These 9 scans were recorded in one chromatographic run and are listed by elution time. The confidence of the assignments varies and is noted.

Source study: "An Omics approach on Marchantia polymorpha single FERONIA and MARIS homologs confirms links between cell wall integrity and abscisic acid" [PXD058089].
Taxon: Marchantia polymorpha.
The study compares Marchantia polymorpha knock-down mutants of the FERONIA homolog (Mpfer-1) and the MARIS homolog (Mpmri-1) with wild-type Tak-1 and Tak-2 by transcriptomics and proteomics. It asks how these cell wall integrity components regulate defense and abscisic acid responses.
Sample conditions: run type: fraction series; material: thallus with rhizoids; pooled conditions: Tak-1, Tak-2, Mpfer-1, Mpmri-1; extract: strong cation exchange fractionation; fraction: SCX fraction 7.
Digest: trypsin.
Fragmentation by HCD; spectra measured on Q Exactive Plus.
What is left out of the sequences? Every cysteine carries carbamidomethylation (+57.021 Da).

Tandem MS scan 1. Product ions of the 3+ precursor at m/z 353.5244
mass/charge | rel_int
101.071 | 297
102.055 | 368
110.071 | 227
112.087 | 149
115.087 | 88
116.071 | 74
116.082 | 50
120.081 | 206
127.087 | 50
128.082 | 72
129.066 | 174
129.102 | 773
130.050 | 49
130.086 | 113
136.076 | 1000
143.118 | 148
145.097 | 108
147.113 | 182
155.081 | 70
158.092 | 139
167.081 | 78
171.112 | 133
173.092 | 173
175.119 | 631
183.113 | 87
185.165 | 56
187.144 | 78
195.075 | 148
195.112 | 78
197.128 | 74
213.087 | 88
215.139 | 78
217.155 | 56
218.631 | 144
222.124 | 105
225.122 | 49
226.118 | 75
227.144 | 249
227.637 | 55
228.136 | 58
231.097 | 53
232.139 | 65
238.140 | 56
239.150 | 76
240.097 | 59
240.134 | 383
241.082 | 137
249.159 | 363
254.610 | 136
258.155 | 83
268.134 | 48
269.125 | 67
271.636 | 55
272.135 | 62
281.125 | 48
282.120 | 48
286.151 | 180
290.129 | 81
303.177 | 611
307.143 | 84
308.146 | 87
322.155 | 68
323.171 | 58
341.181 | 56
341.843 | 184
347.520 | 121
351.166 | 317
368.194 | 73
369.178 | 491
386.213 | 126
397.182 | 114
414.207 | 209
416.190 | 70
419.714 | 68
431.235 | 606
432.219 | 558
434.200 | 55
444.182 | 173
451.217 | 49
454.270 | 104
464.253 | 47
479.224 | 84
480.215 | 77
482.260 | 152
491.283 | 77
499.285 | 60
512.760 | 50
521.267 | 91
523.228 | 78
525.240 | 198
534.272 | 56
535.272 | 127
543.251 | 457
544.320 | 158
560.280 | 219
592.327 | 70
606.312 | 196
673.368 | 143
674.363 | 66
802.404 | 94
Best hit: QKELQEQR
Confidence: very high, 99%
Peak annotations:
m/z 101.07: a1
m/z 102.06: Imm-E
m/z 112.09: Imm-R-NH3
m/z 120.08: b2-H2O^2
m/z 158.09: y1-NH3
m/z 175.12: y1
m/z 239.15: b2-H2O
m/z 240.13: b2-NH3
m/z 271.64: y4-H2O^2
m/z 286.15: y2-NH3
m/z 303.18: y2
m/z 347.52: precursor-H2O^3
m/z 368.19: b3-H2O
m/z 369.18: b3-NH3
m/z 414.21: y3-H2O
m/z 432.22: y3
m/z 482.26: b4-NH3
m/z 499.29: b4
m/z 543.25: y4-NH3
m/z 560.28: y4
m/z 673.37: y5
m/z 802.40: y6

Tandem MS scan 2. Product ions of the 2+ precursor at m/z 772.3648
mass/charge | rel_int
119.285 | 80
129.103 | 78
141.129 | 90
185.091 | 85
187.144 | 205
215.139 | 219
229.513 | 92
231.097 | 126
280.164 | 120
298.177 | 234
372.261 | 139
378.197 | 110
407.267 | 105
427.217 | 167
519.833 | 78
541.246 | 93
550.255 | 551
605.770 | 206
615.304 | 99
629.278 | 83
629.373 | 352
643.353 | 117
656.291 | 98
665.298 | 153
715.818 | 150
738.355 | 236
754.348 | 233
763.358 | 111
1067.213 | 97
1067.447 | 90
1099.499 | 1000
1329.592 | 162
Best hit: ITTEPDEDHKGSSK
Confidence: high, 90%
Peak annotations:
m/z 129.10: y1-H2O
m/z 187.14: a2
m/z 215.14: b2
m/z 231.10: int(TE)
m/z 298.18: b3-H2O
m/z 378.20: y4
m/z 427.22: b4-H2O
m/z 541.25: y10-H2O^2
m/z 550.26: y10^2
m/z 605.77: y11-H2O^2
m/z 643.35: y6
m/z 656.29: y12-H2O^2
m/z 665.30: y12^2
m/z 715.82: y13^2
m/z 763.36: precursor-H2O^2
m/z 1099.50: y10
m/z 1329.59: y12

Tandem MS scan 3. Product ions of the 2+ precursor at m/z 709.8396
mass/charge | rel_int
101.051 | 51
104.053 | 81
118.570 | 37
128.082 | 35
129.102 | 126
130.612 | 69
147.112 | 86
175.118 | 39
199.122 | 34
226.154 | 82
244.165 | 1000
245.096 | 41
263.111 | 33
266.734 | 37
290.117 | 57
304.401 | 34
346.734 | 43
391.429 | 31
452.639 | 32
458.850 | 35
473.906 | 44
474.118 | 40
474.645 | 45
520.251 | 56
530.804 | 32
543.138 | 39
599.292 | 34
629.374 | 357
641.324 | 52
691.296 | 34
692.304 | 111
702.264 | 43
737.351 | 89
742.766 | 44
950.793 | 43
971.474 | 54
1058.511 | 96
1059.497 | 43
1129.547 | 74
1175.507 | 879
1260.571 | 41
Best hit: SAMASSSRPGQDPK
Confidence: high, 90%
Peak annotations:
m/z 104.05: Imm-M
m/z 129.10: y1-H2O
m/z 147.11: y1
m/z 226.15: y2-H2O
m/z 244.17: y2
m/z 290.12: b3
m/z 641.32: y6
m/z 971.47: y9
m/z 1058.51: y10
m/z 1129.55: y11
m/z 1175.51: b12

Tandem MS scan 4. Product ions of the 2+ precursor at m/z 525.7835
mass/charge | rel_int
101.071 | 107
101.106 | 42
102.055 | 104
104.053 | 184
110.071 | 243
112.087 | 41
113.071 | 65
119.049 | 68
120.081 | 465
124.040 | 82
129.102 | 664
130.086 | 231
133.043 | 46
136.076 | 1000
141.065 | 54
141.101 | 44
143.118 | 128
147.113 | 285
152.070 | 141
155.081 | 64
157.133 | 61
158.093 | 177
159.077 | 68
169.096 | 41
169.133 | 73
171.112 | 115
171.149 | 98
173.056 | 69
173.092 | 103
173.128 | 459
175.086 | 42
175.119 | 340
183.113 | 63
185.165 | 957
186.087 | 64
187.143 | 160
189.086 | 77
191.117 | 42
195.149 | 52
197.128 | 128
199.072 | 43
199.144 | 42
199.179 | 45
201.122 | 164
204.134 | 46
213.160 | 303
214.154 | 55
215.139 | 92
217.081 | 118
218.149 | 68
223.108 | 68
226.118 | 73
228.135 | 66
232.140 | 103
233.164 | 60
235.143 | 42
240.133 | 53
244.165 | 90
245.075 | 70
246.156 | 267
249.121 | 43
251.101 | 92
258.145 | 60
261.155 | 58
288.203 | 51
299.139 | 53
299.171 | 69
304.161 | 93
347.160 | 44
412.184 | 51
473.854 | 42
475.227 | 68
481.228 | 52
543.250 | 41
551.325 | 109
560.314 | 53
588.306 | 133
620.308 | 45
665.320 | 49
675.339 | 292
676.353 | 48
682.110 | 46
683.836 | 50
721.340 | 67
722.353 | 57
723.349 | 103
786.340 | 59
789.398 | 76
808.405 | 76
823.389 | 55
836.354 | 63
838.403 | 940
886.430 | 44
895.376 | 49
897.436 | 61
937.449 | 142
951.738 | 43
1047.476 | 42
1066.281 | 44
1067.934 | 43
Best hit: IVYSLNDAR
Confidence: high, 90%
Peak annotations:
m/z 112.09: Imm-R-NH3
m/z 136.08: Imm-Y
m/z 158.09: y1-NH3
m/z 175.12: y1
m/z 185.17: a2
m/z 195.15: b2-H2O
m/z 213.16: b2
m/z 246.16: y2
m/z 475.23: y4
m/z 588.31: y5
m/z 675.34: y6
m/z 838.40: y7

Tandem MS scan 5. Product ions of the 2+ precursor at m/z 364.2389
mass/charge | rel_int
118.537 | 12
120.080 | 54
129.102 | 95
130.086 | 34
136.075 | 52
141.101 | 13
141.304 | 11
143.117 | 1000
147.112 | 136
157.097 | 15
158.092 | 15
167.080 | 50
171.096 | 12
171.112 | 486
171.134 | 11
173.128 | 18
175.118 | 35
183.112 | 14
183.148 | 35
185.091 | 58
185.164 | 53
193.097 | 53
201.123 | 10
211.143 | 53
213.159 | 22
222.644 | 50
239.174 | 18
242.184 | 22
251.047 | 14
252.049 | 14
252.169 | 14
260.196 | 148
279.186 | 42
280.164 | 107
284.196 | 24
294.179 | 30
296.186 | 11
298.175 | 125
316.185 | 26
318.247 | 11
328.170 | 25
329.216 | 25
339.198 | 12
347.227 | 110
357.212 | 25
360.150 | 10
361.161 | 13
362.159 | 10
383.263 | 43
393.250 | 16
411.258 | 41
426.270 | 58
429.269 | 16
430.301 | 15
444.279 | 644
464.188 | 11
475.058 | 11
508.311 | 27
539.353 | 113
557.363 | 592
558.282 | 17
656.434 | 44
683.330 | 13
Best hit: AVLPSLK
Confidence: high, 95%
Peak annotations:
m/z 129.10: y1-H2O
m/z 130.09: y1-NH3
m/z 143.12: a2
m/z 147.11: y1
m/z 157.10: int(PS-CO)
m/z 167.08: int(PS-H2O)
m/z 171.11: b2
m/z 173.13: int(SL-CO)
m/z 183.11: int(SL-H2O)
m/z 183.15: int(LP-CO)
m/z 185.09: int(PS)
m/z 185.16: int(VL-CO)
m/z 201.12: int(SL)
m/z 211.14: int(LP)
m/z 213.16: int(VL)
m/z 222.64: y4^2
m/z 242.18: y2-H2O
m/z 260.20: y2
m/z 279.19: y5^2
m/z 280.16: int(LPS-H2O)
m/z 284.20: b3
m/z 298.18: int(LPS)
m/z 329.22: y3-H2O
m/z 347.23: y3
m/z 411.26: int(LPSL)
m/z 426.27: y4-H2O
m/z 444.28: y4
m/z 539.35: y5-H2O
m/z 557.36: y5
m/z 656.43: y6

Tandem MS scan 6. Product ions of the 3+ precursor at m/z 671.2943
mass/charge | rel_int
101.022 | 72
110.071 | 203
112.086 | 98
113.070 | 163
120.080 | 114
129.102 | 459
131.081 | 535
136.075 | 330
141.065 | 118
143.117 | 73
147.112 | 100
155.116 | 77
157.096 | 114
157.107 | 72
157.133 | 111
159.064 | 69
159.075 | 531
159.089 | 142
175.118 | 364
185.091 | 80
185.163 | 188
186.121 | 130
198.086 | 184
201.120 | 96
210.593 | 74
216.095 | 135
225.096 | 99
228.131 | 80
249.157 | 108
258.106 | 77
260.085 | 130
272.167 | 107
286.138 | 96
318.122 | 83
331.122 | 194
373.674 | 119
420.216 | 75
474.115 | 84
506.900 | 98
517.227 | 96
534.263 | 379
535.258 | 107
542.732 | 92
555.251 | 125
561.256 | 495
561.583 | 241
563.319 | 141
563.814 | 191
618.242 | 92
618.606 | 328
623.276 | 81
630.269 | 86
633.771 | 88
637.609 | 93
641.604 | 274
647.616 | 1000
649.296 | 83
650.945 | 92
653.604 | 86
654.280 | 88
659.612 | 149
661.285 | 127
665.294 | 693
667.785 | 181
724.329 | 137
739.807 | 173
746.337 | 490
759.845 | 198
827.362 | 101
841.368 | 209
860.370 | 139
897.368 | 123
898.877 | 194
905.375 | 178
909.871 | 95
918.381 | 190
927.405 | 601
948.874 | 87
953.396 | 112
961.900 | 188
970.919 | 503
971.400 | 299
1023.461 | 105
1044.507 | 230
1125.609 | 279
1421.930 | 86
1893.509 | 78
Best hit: not identified

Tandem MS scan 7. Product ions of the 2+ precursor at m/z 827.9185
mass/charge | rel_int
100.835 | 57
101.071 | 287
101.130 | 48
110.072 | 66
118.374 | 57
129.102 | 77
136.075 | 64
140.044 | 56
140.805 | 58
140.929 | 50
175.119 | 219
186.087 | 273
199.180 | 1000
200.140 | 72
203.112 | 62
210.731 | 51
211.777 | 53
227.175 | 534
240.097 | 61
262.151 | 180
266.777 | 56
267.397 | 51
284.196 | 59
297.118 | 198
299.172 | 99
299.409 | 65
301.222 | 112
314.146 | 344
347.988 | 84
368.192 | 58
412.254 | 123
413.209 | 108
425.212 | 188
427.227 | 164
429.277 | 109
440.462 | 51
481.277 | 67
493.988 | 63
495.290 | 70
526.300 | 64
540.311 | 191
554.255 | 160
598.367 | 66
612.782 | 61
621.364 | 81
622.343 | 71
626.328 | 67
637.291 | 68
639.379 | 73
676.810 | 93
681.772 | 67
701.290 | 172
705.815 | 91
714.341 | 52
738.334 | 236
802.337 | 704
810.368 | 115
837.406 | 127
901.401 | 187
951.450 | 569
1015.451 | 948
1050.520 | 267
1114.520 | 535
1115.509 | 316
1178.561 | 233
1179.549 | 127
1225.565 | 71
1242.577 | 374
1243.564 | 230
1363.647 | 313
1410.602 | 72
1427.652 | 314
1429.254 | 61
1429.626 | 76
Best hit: none found
Part of the spectrum fits: LIGQQVNVTM(+15.99)EYSR, 2+, precursor 827.42. Ions: y1 175.12, b2 227.18, y2 262.15, b3 284.20, b4 412.25, y3 425.21, b5 540.31, y4 554.26, b6 639.38, y5 701.29, y6 802.34, y8 1015.45, y9 1114.52, y10 1242.58, y12 1427.65

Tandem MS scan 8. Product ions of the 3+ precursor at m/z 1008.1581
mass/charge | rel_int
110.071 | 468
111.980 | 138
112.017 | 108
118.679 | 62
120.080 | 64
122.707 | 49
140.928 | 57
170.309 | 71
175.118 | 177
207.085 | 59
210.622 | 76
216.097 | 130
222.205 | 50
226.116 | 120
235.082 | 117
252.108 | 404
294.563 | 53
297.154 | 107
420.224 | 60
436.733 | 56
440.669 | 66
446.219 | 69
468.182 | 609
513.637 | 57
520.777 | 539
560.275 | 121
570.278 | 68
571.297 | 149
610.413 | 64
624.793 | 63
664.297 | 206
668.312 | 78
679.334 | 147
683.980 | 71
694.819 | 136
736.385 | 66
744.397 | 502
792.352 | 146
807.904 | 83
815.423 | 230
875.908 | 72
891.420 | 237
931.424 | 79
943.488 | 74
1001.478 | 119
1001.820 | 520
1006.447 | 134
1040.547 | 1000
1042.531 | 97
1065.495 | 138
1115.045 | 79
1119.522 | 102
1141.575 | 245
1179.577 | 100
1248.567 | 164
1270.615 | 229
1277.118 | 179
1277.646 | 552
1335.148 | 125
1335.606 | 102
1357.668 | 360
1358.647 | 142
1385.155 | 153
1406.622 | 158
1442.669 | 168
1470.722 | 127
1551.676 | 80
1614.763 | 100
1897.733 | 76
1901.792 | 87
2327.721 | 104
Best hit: unknown

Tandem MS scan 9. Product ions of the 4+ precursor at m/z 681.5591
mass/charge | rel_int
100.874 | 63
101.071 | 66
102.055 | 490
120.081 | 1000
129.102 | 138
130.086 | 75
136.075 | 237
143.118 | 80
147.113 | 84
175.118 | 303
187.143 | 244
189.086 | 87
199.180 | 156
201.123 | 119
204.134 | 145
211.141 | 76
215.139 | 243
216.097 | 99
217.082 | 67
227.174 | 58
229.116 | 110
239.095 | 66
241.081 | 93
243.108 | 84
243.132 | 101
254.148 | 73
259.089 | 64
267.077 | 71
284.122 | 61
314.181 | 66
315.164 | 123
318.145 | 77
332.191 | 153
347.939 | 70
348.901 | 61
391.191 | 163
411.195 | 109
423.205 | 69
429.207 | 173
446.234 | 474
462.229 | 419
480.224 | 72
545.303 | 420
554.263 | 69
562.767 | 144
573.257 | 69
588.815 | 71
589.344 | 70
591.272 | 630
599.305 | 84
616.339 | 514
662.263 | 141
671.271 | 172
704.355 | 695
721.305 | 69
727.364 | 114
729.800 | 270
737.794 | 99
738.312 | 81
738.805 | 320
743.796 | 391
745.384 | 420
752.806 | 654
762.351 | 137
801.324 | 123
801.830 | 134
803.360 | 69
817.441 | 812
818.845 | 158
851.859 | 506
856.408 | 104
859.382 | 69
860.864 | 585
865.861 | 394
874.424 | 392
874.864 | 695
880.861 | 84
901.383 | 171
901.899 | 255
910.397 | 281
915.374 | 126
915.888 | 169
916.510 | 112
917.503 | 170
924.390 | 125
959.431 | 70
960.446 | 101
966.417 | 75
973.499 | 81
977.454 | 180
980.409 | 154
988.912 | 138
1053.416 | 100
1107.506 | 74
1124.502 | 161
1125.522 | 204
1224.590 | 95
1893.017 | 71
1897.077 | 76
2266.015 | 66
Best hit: no peptide assigned
Part of the spectrum fits: TLTEM(+15.99)GITNFVILEATDR, 3+, precursor 680.68. Ions: y1 175.12, b2 215.14, y3 391.19, y4 462.23, y5 591.27, y6 704.36, y7 817.44, y8 916.51, b9 977.45